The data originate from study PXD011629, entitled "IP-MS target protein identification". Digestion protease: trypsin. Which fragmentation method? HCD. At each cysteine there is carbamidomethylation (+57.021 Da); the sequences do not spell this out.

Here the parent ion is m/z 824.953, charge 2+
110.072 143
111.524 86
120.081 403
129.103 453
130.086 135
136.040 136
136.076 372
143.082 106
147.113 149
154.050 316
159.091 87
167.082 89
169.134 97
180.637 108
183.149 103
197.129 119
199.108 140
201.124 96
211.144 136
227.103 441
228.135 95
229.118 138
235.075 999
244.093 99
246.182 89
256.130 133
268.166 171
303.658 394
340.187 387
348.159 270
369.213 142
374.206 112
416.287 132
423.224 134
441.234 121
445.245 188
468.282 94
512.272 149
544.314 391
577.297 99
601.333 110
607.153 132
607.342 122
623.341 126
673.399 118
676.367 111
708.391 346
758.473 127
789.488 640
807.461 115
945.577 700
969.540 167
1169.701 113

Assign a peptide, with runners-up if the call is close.
SM[+15.9949]LDQLGVPLYAVVK
Chance of being right: 0.99
Runners-up: none

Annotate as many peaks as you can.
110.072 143 ?
111.524 86 ?
120.081 403 ?
129.103 453 y(1)-H2O
130.086 135 y(1)-NH3
136.040 136 ?
136.076 372 Y immonium
143.082 106 ?
147.113 149 y(1)
154.050 316 ?
159.091 87 ?
167.082 89 ?
169.134 97 ?
180.637 108 ?
183.149 103 ?
197.129 119 ?
199.108 140 ?
201.124 96 ?
211.144 136 ?
227.103 441 ?
228.135 95 ?
229.118 138 ?
235.075 999 b(2)
244.093 99 ?
246.182 89 y(2)
256.130 133 ?
268.166 171 ?
303.658 394 ?
340.187 387 ?
348.159 270 b(3)
369.213 142 ?
374.206 112 PLY internal
416.287 132 y(4)
423.224 134 ?
441.234 121 ?
445.245 188 PLYA internal
468.282 94 ?
512.272 149 ?
544.314 391 PLYAV internal
577.297 99 ?
601.333 110 ?
607.153 132 ?
607.342 122 ?
623.341 126 ?
673.399 118 ?
676.367 111 ?
708.391 346 ?
758.473 127 ?
789.488 640 y(7)
807.461 115 ?
945.577 700 y(9)
969.540 167 ?
1169.701 113 y(11)-NH3

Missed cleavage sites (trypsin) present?
None.

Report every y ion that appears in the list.
y1, y2, y4, y7 and y9.

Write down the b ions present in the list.
b2 and b3.

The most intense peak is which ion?
Ion b(2) is the peak at m/z 235.075: the first 2 residues (SM), charge 1+.